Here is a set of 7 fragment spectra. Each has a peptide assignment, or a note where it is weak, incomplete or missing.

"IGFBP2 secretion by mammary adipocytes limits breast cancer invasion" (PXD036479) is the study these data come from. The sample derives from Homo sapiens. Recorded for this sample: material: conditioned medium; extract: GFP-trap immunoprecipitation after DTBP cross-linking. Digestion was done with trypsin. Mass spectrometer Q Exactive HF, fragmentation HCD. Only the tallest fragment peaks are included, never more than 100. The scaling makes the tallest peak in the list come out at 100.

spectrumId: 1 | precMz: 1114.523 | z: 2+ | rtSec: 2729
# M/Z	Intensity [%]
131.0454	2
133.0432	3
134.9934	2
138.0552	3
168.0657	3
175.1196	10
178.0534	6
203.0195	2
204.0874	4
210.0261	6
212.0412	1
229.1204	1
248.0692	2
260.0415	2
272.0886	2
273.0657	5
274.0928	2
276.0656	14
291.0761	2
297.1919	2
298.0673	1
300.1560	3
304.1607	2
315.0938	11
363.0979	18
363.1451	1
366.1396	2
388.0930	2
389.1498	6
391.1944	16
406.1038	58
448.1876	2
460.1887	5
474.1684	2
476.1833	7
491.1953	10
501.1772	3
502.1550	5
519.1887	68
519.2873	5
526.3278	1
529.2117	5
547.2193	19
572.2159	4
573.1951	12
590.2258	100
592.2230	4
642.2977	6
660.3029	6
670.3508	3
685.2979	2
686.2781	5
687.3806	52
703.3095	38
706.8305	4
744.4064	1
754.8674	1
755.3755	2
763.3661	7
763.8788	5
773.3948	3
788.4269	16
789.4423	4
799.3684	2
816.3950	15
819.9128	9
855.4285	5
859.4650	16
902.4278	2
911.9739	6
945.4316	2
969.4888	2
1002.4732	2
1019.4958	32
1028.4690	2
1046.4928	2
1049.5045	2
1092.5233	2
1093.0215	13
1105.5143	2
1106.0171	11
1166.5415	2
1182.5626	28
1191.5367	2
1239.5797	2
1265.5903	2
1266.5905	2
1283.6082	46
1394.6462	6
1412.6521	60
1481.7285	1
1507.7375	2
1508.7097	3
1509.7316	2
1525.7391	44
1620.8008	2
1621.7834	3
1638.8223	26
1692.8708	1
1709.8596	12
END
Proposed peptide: (+43.01)-SC(+57.02)DLALLETYC(+57.02)ATPAKSER
Confidence: 0.85
Close rivals: none
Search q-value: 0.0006
From protein: Insulin-like growth factor 2 (IGF2, P01344)
Protein's organism: Homo sapiens
Observed mass: 2227.031 Da
Fragment ions:
- 131.0454: b1
- 133.0432: immonium C(cam)
- 175.1196: y1
- 229.1204: int(DL)
- 248.0692: int(C(+57.02)D-CO)
- 273.0657: b2-H2O
- 276.0656: int(C(+57.02)D)
- 291.0761: b2
- 297.1919: int(PAK)
- 300.1560: int(DLA)
- 304.1607: y2
- 388.0930: b3-H2O
- 389.1498: int(C(+57.02)DL)
- 391.1944: y3
- 406.1038: b3
- 460.1887: int(C(+57.02)DLA)
- 491.1953: a4
- 501.1772: b4-H2O
- 519.1887: b4
- 519.2873: y4
- 572.2159: b5-H2O
- 590.2258: b5
- 670.3508: y6-NH3
- 685.2979: b6-H2O
- 687.3806: y6
- 703.3095: b6
- 706.8305: y12++
- 763.3661: y13++
- 788.4269: y7
- 816.3950: b7
- 819.9128: y14++
- 855.4285: y15++
- 859.4650: y8
- 911.9739: y16++
- 945.4316: b8
- 969.4888: y17++
- 1002.4732: y9-NH3
- 1019.4958: y9
- 1028.4690: b9-H2O
- 1046.4928: b9
- 1049.5045: y18++
- 1105.5143: precursor-H2O++
- 1106.0171: precursor-NH3++
- 1182.5626: y10
- 1191.5367: b10-H2O
- 1265.5903: y11-H2O
- 1266.5905: y11-NH3
- 1283.6082: y11
- 1394.6462: y12-H2O
- 1412.6521: y12
- 1507.7375: y13-H2O
- 1508.7097: y13-NH3
- 1525.7391: y13
- 1620.8008: y14-H2O
- 1621.7834: y14-NH3
- 1638.8223: y14
- 1709.8596: y15

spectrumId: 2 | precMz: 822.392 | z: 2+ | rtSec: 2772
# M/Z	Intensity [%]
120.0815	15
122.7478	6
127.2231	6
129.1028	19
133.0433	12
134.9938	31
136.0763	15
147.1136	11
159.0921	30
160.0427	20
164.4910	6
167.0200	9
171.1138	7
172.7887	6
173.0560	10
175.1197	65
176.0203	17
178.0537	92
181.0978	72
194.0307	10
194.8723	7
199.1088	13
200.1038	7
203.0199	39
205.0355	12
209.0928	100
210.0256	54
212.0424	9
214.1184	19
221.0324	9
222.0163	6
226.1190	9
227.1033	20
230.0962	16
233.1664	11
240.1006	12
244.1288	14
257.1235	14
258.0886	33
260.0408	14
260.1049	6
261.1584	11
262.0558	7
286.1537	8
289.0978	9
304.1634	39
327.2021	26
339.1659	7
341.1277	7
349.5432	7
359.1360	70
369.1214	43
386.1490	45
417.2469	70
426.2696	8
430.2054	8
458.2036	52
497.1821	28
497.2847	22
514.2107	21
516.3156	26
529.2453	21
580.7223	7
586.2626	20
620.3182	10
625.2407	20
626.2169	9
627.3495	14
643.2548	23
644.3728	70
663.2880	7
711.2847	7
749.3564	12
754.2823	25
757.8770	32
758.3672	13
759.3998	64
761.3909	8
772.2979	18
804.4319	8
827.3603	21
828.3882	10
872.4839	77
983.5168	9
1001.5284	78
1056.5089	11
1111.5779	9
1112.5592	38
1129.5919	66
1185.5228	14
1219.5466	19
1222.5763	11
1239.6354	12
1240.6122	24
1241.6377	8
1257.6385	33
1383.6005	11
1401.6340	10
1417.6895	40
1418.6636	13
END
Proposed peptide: (+27.99)-TPC(+57.02)QQELDQVLER
Confidence: 0.55
Close rivals: T(+27.99)PC(+57.02)QQELDQVLER [0.30]
Localization is not certain.
From protein: Insulin-like growth factor-binding protein 2 (IGFBP2, P18065)
Protein's organism: Homo sapiens
Observed mass: 1642.769 Da
Fragment ions under the best match:
- 133.0433: immonium C(cam)
- 175.1197: y1
- 199.1088: a2
- 209.0928: b2-H2O
- 227.1033: b2
- 257.1235: int(QQ)
- 286.1537: y2-H2O
- 289.0978: int(C(+57.02)Q)
- 304.1634: y2
- 359.1360: a3
- 369.1214: b3-H2O
- 386.1490: int(PC(+57.02)Q)
- 417.2469: y3
- 497.1821: b4-H2O
- 514.2107: int(PC(+57.02)QQ)
- 516.3156: y4
- 620.3182: y10-H2O++
- 625.2407: b5-H2O
- 626.2169: b5-NH3
- 627.3495: y5-NH3
- 643.2548: b5
- 644.3728: y5
- 749.3564: y12-NH3++
- 754.2823: b6-H2O
- 757.8770: y12++
- 759.3998: y6
- 772.2979: b6
- 872.4839: y7
- 983.5168: y8-H2O
- 1001.5284: y8
- 1111.5779: y9-H2O
- 1112.5592: y9-NH3
- 1129.5919: y9
- 1239.6354: y10-H2O
- 1240.6122: y10-NH3
- 1257.6385: y10
- 1417.6895: y11

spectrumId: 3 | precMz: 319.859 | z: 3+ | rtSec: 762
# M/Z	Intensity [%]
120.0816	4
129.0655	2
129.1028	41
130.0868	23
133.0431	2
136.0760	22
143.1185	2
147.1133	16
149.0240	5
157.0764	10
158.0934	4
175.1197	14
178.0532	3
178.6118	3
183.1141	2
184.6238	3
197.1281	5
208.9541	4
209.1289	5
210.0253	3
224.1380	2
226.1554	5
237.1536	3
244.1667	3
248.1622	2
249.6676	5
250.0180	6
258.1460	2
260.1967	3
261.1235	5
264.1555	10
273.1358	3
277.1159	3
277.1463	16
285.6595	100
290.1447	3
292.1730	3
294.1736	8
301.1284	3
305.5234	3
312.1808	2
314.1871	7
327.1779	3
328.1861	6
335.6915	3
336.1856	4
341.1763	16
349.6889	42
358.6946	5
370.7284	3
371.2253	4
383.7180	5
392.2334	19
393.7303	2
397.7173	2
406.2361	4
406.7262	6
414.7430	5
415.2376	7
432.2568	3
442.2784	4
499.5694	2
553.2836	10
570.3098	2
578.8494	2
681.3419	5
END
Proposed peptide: (+43.01)-RRVDQLK
Confidence: 0.80
Close rivals: none
Observed mass: 956.555 Da
Fragment ions:
- 129.1028: y1-H2O
- 130.0868: y1-NH3
- 147.1133: y1
- 178.6118: b2++
- 260.1967: y2
- 277.1463: b4-NH3++
- 285.6595: b4++
- 341.1763: b5-NH3++
- 349.6889: b5++
- 370.7284: y6-H2O++
- 371.2253: y3-NH3
- 397.7173: b6-NH3++
- 553.2836: b4-NH3
- 570.3098: b4
- 681.3419: b5-NH3

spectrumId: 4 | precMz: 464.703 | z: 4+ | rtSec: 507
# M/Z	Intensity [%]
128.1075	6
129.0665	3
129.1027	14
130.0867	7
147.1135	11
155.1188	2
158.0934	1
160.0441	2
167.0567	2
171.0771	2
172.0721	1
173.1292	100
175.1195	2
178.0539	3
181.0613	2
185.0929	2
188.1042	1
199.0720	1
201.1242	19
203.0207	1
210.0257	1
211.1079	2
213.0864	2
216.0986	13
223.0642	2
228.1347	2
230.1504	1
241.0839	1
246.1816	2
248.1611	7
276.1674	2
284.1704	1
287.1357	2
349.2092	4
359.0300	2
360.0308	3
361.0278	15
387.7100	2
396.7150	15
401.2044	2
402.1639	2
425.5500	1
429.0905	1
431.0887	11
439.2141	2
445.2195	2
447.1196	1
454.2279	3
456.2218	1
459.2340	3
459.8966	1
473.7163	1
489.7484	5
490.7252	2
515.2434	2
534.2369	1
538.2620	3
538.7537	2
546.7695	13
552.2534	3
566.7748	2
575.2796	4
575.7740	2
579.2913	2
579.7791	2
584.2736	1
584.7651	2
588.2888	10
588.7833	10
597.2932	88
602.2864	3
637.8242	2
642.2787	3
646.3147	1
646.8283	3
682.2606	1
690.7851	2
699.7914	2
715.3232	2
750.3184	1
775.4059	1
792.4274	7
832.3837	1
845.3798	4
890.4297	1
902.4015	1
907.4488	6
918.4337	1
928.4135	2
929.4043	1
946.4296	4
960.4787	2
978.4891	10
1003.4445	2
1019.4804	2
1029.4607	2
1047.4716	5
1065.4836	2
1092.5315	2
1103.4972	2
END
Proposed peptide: VQETDDTSHQEAAC(+57.02)HK
Confidence: 0.90
Close rivals: none
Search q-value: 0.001
From protein: Alpha-1-antiproteinase (SERPINA1, P34955)
Protein's organism: Bos taurus
Observed mass: 1854.783 Da
Fragment ions:
- 129.1027: y1-H2O
- 130.0867: y1-NH3
- 147.1135: y1
- 211.1079: b2-NH3
- 228.1347: b2
- 284.1704: y2
- 490.7252: y8++
- 515.2434: y4
- 534.2369: y9++
- 584.7651: y10++
- 642.2787: y11++
- 690.7851: y12-H2O++
- 699.7914: y12++
- 715.3232: y6
- 750.3184: y13++

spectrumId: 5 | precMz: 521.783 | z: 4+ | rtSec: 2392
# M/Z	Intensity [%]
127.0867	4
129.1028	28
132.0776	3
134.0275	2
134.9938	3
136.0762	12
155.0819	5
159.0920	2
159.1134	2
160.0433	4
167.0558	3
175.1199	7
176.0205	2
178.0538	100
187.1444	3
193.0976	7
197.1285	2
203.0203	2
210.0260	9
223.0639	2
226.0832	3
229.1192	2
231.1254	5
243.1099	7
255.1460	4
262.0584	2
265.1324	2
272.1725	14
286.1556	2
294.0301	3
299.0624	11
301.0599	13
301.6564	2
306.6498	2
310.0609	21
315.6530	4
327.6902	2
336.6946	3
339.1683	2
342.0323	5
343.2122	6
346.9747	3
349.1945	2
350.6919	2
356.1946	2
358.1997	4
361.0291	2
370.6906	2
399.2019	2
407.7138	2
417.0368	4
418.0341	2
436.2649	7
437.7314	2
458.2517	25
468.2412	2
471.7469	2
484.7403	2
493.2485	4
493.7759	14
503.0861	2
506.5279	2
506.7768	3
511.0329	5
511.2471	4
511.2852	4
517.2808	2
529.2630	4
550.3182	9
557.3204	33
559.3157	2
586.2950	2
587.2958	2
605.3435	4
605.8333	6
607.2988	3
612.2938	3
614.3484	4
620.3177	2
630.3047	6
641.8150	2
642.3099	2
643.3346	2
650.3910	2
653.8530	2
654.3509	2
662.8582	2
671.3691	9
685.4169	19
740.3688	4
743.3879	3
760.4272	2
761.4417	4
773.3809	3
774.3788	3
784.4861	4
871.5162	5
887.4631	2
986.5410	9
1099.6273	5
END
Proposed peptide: (+43.01)-GYKHTLNQIDSVKVWPR
Confidence: 0.85
Close rivals: none
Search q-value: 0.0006
From protein: Alpha-2-HS-glycoprotein (AHSG, P12763)
Protein's organism: Bos taurus
Observed mass: 2083.103 Da
Fragment ions:
- 136.0762: immonium Y
- 159.0920: immonium W
- 175.1199: y1
- 229.1192: int(ID)
- 243.1099: int(NQ)
- 255.1460: y2-NH3
- 265.1324: b4++
- 272.1725: y2
- 286.1556: int(VW)
- 306.6498: b5-H2O++
- 315.6530: b5++
- 343.2122: y5++
- 356.1946: int(LNQ)
- 436.2649: y7++
- 458.2517: y3
- 493.2485: b8++
- 493.7759: y8++
- 511.2471: b4-H2O
- 517.2808: precursor-H2O++++
- 550.3182: y9++
- 557.3204: y4
- 605.3435: y10-H2O++
- 605.8333: y10-NH3++
- 607.2988: b10++
- 612.2938: b5-H2O
- 614.3484: y10++
- 630.3047: b5
- 641.8150: b11-H2O++
- 642.3099: b11-NH3++
- 662.8582: y11-NH3++
- 671.3691: y11++
- 685.4169: y5
- 743.3879: b6
- 784.4861: y6
- 871.5162: y7
- 986.5410: y8
- 1099.6273: y9

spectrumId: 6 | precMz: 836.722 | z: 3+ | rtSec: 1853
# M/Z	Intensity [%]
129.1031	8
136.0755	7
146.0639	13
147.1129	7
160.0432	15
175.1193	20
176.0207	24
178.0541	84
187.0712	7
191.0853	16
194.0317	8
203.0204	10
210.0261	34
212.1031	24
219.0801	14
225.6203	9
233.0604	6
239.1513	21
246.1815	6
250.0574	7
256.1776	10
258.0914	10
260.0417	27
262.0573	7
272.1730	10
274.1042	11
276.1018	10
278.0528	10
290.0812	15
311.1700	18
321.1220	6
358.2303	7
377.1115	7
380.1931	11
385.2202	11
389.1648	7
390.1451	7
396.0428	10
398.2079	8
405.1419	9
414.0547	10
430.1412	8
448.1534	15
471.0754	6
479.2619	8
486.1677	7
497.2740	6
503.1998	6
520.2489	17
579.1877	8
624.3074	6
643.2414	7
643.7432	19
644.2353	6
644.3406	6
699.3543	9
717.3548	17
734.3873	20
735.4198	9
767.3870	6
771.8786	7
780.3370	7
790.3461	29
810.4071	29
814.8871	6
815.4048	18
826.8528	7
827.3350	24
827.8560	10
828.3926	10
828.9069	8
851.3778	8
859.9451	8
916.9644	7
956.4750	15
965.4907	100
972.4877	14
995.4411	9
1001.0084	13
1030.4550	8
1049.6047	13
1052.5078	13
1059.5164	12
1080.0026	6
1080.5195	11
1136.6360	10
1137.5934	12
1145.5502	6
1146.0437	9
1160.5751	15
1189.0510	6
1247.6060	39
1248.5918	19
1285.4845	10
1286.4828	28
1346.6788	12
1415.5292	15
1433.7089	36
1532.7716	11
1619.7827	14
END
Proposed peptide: MSGECAPNVSVSVSTSHTTISGGGSR
Confidence: 0.99
Close rivals: none
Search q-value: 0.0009
From protein: Keratin, type II cytoskeletal 1 (KRT1, P04264)
Protein's organism: Homo sapiens
Observed mass: 2507.144 Da
Fragment ions:
- 175.1193: y1
- 191.0853: a2
- 219.0801: b2
- 258.0914: b3-H2O
- 274.1042: int(SGE)
- 276.1018: b3
- 290.0812: int(GEC)
- 311.1700: int(PNV)
- 377.1115: int(SGEC)
- 398.2079: int(PNVS)
- 405.1419: b4
- 497.2740: int(PNVSV)
- 520.2489: y6
- 579.1877: b6
- 624.3074: y13++
- 717.3548: y15++
- 734.3873: y8
- 810.4071: y17++
- 859.9451: y18++
- 916.9644: y19++
- 956.4750: y20-H2O++
- 965.4907: y20++
- 972.4877: y10
- 1001.0084: y21++
- 1052.5078: y22++
- 1059.5164: y11
- 1145.5502: y24++
- 1146.0437: y24++ 13C
- 1160.5751: y12
- 1189.0510: y25++
- 1247.6060: y13
- 1346.6788: y14
- 1433.7089: y15
- 1532.7716: y16
- 1619.7827: y17

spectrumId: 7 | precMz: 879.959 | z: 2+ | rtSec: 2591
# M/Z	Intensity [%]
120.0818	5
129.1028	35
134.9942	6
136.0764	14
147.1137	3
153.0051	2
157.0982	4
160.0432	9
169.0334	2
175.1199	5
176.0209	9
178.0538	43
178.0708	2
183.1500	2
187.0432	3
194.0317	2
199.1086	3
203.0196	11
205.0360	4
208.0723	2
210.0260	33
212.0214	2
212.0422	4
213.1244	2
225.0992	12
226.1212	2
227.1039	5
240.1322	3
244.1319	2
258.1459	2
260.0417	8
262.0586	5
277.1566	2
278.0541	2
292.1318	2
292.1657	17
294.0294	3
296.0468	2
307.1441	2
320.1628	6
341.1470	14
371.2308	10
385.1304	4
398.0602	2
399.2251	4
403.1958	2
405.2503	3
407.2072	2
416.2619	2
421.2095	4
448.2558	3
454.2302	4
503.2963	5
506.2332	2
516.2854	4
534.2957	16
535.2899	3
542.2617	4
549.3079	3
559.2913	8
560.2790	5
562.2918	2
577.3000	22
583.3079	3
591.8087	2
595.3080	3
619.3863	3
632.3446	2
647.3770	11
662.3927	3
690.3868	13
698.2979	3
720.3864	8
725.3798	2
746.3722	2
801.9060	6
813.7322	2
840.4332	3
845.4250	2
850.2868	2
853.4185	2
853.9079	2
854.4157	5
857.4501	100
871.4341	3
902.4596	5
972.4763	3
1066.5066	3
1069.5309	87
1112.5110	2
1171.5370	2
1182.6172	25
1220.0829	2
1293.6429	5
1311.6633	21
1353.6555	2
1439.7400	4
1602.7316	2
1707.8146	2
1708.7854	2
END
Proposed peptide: (+43.01)-LYKELPDPQESIQR
Confidence: 0.85
Close rivals: none
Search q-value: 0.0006
From protein: Serotransferrin (TF, Q29443)
Protein's organism: Bos taurus
Observed mass: 1757.903 Da
Fragment ions:
- 129.1028: a1
- 136.0764: immonium Y
- 157.0982: b1
- 175.1199: y1
- 226.1212: int(PQ)
- 258.1459: int(KE)
- 292.1657: a2
- 320.1628: b2
- 341.1470: int(DPQ)
- 371.2308: int(KEL)
- 403.1958: int(YKE-H2O)
- 416.2619: y3
- 421.2095: int(YKE)
- 448.2558: b3
- 503.2963: y4
- 534.2957: int(YKEL)
- 549.3079: a4
- 559.2913: b4-H2O
- 560.2790: b4-NH3
- 577.3000: b4
- 591.8087: y10++
- 632.3446: y5
- 662.3927: a5
- 690.3868: b5
- 720.3864: y12++
- 801.9060: y13++
- 840.4332: y7-NH3
- 857.4501: y7
- 871.4341: precursor-NH3++
- 902.4596: b7
- 972.4763: y8
- 1069.5309: y9
- 1182.6172: y10
- 1293.6429: y11-H2O
- 1311.6633: y11
- 1439.7400: y12